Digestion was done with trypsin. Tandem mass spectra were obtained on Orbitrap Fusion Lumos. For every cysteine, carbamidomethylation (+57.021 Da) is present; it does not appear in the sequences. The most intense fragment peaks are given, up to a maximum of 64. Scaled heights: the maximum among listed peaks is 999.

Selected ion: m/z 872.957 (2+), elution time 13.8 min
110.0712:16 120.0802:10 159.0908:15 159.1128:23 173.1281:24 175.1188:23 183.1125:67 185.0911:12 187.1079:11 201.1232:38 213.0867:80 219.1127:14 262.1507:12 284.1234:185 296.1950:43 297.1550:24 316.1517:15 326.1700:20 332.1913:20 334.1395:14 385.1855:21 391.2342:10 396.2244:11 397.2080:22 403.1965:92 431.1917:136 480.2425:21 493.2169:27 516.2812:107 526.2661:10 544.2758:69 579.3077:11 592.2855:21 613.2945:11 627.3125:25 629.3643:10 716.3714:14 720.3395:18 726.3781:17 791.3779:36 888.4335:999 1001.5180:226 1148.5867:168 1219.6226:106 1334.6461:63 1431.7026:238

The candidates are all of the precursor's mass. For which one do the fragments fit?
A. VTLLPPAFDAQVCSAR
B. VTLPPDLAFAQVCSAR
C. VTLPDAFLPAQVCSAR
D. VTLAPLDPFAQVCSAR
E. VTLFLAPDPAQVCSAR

Candidate C, VTLPDAFLPAQVCSAR. b and y ion matches: 7 for A, 8 for B, 12 for C, 7 for D and 8 for E.

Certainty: high, 99%
Peak assignments: 175.1188 is y1 +R, 493.2169 is y4 +CSA, 592.2855 is y5 +V, 720.3395 is y6 +Q, 791.3779 is y7 +A, 888.4335 is y8 +P, 1001.5180 is y9 +L, 1148.5867 is y10 +F, 1219.6226 is y11 +A, 1334.6461 is y12 +D, 1431.7026 is y13 +P, 201.1232 is b2 +VT, 183.1125 is b2-18, 296.1950 is b3-18, 579.3077 is b6-18, 726.3781 is b7-18, 173.1281 is a2, 185.0911 is internal-PD-28, 213.0867 is internal-PD, 219.1127 is internal-AF, 284.1234 is internal-PDA, 297.1550 is internal-PAQ, 326.1700 is internal-LPD, 334.1395 is internal-DAF, 396.2244 is internal-PAQV, 397.2080 is internal-LPDA, 431.1917 is internal-PDAF, 544.2758 is internal-PDAFL, 120.0802 is Imm-F